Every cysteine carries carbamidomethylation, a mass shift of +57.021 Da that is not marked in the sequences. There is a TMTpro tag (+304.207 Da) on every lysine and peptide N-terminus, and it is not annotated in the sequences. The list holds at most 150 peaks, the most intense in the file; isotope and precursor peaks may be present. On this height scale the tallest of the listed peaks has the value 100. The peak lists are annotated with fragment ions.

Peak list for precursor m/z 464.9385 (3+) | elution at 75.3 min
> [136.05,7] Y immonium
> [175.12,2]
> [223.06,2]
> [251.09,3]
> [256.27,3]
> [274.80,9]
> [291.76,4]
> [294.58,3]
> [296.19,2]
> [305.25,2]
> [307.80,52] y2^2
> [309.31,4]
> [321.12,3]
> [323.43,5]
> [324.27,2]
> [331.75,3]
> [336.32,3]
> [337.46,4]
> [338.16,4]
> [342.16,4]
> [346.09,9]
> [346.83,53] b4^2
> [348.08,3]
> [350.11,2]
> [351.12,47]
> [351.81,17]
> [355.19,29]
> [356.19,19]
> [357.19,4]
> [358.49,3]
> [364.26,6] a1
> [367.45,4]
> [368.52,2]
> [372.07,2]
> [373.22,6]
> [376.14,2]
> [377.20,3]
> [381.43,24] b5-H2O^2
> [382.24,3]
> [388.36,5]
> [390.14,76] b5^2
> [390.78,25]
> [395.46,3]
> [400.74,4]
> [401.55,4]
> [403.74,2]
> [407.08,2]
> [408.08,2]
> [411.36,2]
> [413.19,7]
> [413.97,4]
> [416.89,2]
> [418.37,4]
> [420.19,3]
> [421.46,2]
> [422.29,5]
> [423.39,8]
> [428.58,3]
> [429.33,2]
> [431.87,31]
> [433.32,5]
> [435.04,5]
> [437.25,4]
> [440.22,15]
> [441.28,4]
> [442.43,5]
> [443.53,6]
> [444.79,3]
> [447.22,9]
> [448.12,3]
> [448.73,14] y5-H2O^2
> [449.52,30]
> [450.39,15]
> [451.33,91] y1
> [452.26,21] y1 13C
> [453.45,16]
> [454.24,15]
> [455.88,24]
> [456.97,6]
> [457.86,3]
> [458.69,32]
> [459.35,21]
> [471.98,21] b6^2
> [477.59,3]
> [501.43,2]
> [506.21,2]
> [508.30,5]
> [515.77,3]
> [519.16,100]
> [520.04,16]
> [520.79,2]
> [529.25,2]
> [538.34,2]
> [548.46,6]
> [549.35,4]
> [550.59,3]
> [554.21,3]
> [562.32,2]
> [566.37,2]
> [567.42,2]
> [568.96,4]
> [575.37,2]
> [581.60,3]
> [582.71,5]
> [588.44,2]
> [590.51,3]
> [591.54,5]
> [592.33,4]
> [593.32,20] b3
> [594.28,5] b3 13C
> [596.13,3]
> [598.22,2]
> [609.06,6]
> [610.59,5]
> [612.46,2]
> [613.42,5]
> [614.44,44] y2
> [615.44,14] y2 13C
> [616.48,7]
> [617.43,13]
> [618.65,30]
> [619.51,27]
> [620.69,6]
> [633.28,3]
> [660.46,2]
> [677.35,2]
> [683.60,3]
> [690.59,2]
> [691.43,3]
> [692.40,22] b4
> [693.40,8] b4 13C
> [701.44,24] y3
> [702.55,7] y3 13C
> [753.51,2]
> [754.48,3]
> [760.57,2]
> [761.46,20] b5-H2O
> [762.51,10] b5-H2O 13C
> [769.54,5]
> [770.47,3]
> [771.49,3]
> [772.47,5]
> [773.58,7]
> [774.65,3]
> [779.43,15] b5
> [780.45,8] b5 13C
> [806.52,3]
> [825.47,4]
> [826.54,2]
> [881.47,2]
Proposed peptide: SSNVSYK 85%
Chemical formula: C49[13C]14H103N11[15N]4O19; Precursor mass error: +2.2 ppm; Backbone bonds with an ion: 4 of 6; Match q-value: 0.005; Protein match: Cation-independent mannose-6-phosphate receptor (IGF2R, P11717); Taxon: Homo sapiens; Neutral mass: 1391.794 Da; Residues whose order the peaks leave open: S1-N3

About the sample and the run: Organism(s): Homo sapiens. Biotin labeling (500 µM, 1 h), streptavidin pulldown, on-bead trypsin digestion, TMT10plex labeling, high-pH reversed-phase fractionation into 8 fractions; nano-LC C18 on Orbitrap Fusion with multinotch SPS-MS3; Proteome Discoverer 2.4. Sample details: strain: HEK293A; material: cells; extract: streptavidin pulldown of biotinylated proteins; multiplexed conditions: Galphaq(Q209L)-TurboID, Galphaq(wild type)-TurboID, TurboID-CaaX control. Peptides were generated by digestion with trypsin. Data were collected with CID fragmentation on Orbitrap Fusion. Fragment masses are of low resolution, good to about 0.5 m/z.